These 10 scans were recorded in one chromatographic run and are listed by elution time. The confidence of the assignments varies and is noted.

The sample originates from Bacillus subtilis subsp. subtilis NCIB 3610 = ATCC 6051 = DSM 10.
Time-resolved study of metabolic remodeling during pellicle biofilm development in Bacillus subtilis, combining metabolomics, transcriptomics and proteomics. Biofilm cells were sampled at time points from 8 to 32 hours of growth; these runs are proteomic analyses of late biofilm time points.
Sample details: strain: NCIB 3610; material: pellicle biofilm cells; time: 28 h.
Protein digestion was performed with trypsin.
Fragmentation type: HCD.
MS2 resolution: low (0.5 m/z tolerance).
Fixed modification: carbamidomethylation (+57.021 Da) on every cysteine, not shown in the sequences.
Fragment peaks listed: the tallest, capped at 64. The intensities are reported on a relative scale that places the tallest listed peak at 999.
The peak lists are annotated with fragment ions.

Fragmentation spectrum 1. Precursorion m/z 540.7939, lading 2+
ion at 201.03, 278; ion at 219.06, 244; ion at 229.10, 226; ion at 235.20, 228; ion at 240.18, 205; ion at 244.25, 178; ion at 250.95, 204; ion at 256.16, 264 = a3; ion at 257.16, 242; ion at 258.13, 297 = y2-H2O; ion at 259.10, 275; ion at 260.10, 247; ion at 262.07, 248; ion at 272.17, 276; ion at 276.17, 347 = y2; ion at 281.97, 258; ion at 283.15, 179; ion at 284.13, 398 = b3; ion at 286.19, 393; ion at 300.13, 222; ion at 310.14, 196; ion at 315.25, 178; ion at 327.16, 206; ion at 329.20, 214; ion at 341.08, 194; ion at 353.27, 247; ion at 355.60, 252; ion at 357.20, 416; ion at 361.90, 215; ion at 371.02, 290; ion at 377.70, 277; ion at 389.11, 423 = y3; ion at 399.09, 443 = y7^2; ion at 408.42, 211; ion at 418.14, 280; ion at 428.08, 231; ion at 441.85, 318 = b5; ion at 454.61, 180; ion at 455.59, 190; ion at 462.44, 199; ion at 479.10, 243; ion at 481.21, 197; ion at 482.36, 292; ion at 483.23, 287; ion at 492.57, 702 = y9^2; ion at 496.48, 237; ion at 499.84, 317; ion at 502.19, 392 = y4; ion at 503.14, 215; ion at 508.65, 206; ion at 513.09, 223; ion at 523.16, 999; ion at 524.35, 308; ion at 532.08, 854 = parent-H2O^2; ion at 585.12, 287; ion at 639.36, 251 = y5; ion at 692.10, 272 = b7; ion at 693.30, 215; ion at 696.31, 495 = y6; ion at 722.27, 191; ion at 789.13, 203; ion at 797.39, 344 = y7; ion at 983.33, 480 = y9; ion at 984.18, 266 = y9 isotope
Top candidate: PGETGHLLTR
Confidence in the match: 99%
Modifications: none; Error: +0.8 ppm; Bonds covered: 7 of 9; Protein: 2,3-dihydroxybenzoate-AMP ligase (dhbE, P40871)

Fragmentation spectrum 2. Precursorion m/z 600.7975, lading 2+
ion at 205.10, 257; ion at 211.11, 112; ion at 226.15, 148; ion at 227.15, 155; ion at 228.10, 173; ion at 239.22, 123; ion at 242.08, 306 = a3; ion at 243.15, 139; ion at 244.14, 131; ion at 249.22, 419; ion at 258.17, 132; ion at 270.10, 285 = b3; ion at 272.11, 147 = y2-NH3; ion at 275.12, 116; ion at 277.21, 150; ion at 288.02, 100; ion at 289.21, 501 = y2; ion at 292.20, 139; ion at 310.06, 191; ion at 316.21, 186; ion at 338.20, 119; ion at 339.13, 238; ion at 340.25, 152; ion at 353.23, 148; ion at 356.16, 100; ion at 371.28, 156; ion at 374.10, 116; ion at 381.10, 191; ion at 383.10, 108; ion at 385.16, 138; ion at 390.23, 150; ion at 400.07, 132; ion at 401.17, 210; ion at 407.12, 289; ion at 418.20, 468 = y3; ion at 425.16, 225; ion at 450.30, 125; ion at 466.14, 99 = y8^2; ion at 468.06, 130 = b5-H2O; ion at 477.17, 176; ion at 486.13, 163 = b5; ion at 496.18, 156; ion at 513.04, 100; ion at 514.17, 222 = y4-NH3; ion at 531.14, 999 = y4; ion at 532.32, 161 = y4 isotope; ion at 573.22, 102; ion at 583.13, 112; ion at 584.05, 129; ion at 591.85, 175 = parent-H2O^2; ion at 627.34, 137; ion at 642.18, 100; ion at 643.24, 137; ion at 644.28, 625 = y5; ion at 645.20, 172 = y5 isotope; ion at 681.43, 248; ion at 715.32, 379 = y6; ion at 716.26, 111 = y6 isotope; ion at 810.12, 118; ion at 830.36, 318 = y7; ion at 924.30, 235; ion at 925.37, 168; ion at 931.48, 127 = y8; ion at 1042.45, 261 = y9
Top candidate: GTE[Dehydrated]TDALIENR
Confidence in the match: 40%
Runners-up: GT[Dehydrated]ETDALIENR (prob. 35%); GTET[Dehydrated]DALIENR (prob. 15%)
Too few site-determining ions to place the modification firmly.
Protein: Guanylate kinase (gmk, O34328)

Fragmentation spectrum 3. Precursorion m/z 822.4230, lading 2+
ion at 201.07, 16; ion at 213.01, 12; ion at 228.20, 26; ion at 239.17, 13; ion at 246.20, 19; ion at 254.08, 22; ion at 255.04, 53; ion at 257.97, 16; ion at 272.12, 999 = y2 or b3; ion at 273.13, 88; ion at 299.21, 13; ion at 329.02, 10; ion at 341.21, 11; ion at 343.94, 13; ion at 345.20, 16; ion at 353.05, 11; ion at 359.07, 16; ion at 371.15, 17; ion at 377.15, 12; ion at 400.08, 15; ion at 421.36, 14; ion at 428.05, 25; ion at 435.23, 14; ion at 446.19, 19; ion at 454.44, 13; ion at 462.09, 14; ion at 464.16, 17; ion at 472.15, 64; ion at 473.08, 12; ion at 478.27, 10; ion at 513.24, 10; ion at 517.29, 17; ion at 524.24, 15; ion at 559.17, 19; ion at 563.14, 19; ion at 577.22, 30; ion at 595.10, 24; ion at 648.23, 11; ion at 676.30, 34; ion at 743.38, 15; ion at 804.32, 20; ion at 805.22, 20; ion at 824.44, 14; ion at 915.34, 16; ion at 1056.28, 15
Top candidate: TVAGELGSADTVRDPR
Confidence in the match: 75%

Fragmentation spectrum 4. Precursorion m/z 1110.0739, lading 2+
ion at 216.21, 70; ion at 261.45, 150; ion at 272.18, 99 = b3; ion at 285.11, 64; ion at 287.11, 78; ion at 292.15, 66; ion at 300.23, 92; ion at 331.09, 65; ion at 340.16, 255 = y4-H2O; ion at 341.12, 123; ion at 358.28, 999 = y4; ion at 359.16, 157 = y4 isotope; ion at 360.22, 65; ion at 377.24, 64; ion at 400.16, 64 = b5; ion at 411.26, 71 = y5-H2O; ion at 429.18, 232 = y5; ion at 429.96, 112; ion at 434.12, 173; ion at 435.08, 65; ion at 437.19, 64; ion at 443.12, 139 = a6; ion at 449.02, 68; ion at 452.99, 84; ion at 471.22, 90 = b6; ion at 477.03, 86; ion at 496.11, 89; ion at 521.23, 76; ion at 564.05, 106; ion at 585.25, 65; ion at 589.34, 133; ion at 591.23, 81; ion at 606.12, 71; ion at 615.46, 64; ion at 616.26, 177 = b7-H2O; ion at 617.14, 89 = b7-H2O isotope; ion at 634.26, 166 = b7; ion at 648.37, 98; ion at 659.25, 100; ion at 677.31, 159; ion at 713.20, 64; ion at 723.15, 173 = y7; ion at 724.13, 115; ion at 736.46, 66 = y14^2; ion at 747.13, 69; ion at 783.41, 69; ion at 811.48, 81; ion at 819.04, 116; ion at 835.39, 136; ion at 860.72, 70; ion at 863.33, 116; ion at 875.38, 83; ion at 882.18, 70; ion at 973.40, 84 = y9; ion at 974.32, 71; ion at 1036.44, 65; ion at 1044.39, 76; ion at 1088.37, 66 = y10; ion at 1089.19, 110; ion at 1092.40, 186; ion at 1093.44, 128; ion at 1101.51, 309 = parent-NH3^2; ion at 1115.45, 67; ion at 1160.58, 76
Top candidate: ALSAGAYIALQADHIYMAPGGK at M+1
Confidence in the match: 98%
Modifications: none; Bonds covered: 10 of 21; Protein: Membrane protein NfeD1b (nfeD1, P54465)

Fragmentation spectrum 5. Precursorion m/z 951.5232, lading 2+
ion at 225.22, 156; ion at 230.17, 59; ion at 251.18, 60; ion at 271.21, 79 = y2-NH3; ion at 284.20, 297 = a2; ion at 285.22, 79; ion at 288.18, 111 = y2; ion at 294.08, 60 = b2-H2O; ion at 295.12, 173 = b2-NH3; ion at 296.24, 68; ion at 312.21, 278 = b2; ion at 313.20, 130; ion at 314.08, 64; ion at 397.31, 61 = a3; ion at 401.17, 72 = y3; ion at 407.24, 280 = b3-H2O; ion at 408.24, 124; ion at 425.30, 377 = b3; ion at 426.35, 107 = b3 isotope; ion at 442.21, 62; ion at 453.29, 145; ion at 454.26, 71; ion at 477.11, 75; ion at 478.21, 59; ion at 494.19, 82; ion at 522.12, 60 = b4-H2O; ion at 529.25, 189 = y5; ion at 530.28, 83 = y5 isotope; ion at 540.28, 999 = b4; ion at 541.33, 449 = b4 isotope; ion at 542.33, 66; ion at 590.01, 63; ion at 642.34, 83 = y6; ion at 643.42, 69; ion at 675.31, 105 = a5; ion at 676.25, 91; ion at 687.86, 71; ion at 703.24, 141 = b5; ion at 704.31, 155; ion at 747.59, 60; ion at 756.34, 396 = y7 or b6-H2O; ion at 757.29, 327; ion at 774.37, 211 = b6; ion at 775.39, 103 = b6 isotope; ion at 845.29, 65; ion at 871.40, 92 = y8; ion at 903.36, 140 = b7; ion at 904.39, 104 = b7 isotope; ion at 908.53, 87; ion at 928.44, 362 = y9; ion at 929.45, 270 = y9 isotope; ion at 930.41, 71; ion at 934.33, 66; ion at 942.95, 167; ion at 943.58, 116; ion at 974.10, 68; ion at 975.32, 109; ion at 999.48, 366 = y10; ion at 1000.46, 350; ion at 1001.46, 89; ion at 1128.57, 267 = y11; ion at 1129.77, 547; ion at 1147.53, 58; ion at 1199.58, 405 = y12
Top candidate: K[Butyryl]LLDYAEAGDNIGALLR
Confidence in the match: 90%
Modifications: butyrylation on K1; Error: +3.2 ppm; Bonds covered: 12 of 16; Protein: Elongation factor Tu (tuf, P33166)

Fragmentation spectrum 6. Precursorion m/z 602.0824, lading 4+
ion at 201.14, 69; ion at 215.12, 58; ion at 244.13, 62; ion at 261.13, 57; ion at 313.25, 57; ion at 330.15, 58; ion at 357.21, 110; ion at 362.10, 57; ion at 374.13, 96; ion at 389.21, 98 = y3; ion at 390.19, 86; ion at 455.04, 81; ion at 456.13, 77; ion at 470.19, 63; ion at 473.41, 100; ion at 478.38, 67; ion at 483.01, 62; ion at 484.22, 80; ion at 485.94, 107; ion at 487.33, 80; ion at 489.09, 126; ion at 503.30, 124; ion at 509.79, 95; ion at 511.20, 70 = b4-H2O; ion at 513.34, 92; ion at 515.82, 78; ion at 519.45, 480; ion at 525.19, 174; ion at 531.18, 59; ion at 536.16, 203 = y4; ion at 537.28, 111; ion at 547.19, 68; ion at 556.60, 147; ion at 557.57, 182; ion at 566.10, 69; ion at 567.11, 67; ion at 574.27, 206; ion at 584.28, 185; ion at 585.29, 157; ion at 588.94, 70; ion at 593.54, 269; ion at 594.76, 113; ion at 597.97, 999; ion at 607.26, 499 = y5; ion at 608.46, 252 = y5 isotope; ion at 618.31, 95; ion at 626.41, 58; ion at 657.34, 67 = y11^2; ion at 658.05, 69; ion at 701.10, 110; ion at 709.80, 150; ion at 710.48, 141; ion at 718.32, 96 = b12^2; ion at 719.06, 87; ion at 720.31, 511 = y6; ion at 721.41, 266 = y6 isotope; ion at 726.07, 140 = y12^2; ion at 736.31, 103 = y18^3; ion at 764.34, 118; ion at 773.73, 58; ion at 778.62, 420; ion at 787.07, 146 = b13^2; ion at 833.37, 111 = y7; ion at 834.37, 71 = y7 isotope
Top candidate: QAMK[Butyryl]PDTIHTLEHLLAFTIR
Confidence in the match: 70%

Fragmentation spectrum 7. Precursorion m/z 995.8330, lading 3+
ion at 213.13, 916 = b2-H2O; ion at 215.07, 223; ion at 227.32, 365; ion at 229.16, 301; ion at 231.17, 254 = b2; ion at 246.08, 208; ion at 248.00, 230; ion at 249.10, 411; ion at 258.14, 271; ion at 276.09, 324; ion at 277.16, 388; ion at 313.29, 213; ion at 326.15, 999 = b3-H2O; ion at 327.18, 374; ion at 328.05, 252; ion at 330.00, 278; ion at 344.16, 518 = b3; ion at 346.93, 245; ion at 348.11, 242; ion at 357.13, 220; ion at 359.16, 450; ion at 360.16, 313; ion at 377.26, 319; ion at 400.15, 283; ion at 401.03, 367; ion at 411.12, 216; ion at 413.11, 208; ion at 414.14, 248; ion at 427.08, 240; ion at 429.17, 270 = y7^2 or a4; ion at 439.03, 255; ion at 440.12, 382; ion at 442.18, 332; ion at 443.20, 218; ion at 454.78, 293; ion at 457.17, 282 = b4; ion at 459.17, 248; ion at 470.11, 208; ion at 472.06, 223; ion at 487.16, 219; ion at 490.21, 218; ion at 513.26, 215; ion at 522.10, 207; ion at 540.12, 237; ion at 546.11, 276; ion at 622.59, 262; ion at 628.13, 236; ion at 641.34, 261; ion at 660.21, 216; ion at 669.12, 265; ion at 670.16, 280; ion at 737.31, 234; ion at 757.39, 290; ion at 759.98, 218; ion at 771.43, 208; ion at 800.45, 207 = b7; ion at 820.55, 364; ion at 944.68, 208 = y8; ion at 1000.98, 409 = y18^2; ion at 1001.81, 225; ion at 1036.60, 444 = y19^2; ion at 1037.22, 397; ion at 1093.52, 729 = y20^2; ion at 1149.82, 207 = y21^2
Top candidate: ETLIETLIAGDIDMVSSDHSPCRPSLK at M+1
Confidence in the match: 90%
Modifications: only the fixed ones; Bonds covered: 8 of 26; Protein: Allantoinase (allB, O32137)

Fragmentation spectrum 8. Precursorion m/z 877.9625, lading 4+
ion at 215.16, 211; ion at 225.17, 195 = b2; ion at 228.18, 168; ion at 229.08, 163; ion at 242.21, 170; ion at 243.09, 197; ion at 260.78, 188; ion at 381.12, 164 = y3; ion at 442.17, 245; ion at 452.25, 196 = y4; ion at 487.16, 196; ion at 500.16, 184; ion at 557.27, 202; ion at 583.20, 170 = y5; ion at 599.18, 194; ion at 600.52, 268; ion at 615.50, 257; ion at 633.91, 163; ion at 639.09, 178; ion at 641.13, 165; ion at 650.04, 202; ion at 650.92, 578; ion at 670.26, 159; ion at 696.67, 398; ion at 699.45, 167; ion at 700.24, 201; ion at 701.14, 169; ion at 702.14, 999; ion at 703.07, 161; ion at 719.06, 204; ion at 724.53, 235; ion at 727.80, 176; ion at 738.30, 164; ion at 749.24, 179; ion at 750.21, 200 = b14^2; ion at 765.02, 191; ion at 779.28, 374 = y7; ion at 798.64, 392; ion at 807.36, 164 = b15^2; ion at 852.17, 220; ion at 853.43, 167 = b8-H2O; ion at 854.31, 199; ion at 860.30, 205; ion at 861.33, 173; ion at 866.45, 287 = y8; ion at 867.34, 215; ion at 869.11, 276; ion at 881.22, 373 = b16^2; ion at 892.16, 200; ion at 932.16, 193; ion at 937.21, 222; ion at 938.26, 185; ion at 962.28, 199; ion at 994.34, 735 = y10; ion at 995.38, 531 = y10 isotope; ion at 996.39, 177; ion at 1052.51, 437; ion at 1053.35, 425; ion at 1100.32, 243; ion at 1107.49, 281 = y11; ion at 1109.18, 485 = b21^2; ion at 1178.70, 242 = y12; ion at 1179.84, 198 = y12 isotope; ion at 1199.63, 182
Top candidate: HSPLVHSITNNVVTNFTAN[Deamidated]GLLALGASPVMAYAK
Confidence in the match: 55%
Runners-up: HSPLVHSITN[Deamidated]NVVTNFTANGLLALGASPVMAYAK (prob. 10%); HSPLVHSITNNVVTNFTANGLLALGASPVMAYAK at M+1 (prob. 10%); HSPLVHSITNN[Deamidated]VVTNFTANGLLALGASPVMAYAK (prob. 10%)
Protein: Hydroxyethylthiazole kinase (thiM, P39593)

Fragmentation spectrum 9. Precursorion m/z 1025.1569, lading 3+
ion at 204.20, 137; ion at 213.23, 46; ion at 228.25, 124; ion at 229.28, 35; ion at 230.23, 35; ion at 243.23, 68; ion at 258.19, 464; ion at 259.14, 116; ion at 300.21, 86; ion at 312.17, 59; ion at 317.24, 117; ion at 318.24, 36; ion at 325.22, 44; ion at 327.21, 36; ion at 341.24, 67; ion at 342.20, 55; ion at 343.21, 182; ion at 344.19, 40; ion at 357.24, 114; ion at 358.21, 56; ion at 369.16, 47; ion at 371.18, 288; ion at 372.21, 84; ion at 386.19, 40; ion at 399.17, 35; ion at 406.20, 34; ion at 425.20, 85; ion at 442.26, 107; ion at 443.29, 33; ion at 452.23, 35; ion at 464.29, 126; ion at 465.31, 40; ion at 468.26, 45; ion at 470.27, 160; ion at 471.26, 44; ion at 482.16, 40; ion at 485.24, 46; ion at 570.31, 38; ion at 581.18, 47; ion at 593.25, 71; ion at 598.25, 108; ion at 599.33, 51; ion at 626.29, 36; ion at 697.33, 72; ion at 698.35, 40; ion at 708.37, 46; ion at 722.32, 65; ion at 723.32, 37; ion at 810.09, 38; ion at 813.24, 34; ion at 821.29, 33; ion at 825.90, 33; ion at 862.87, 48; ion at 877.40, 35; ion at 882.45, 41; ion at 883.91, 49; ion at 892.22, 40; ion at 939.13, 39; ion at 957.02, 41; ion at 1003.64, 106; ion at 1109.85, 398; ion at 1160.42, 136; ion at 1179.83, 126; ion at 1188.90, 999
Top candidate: unknown

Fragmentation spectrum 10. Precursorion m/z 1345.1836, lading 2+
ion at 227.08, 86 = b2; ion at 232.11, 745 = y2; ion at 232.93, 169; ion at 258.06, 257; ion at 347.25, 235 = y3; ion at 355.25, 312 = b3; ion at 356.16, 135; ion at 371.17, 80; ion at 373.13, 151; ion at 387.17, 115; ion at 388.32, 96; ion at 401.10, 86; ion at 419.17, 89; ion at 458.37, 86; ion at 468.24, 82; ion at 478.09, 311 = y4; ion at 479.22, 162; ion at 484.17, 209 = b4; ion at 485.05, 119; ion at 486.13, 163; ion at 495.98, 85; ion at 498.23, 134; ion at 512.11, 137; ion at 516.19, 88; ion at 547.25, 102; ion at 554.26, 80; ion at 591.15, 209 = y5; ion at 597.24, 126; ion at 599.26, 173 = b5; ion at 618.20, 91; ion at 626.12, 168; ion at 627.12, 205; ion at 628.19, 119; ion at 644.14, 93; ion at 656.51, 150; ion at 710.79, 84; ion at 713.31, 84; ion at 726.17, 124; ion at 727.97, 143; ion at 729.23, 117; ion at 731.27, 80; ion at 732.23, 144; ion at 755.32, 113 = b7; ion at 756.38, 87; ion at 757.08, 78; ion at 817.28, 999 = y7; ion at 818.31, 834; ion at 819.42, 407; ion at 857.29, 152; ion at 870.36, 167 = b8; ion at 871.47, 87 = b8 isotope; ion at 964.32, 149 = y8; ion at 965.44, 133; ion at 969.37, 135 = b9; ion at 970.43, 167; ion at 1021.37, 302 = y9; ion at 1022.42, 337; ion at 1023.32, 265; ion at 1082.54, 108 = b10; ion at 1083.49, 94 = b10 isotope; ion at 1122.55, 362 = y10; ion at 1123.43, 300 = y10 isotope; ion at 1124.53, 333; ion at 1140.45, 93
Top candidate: LLQEN[Deamidated]GVDVIGISEVTGFPEIMDGR
Confidence in the match: 80%
Runners-up: LLQ[Deamidated]ENGVDVIGISEVTGFPEIMDGR (prob. 5%)
Too few site-determining ions to place the modification firmly.
Protein: Bifunctional purine biosynthesis protein PurH (purH, P12048)